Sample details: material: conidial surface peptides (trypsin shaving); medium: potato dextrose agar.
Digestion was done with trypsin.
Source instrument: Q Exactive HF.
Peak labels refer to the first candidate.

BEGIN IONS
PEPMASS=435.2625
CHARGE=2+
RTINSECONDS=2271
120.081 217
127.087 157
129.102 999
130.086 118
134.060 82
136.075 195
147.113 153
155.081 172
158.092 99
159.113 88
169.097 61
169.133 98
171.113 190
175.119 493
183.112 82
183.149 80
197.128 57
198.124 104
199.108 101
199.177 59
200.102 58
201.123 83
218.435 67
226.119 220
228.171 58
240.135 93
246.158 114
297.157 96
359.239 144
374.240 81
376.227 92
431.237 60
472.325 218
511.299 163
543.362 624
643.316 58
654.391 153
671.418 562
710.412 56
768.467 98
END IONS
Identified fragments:
* 175.119 = y(1) +R
* 246.158 = y(2) +A
* 359.239 = y(3) +L
* 472.325 = y(4) +L
* 543.362 = y(5) +A
* 671.418 = y(6) +Q
* 768.467 = y(7) +P
* 199.108 = b(2) +TP
* 158.092 = y(1)-NH3
* 654.391 = y(6)-NH3
* 376.227 = y(7)-NH3 2+
* 171.113 = a(2)
* 198.124 = internal PQ-CO
* 200.102 = internal QA
* 226.119 = internal PQ
* 297.157 = internal PQA
Possible identities: {"TPQALLAR": "99%"}
PTMs: none; Precursor mass error: -3.0 ppm; Share of listed intensity explained: 50%; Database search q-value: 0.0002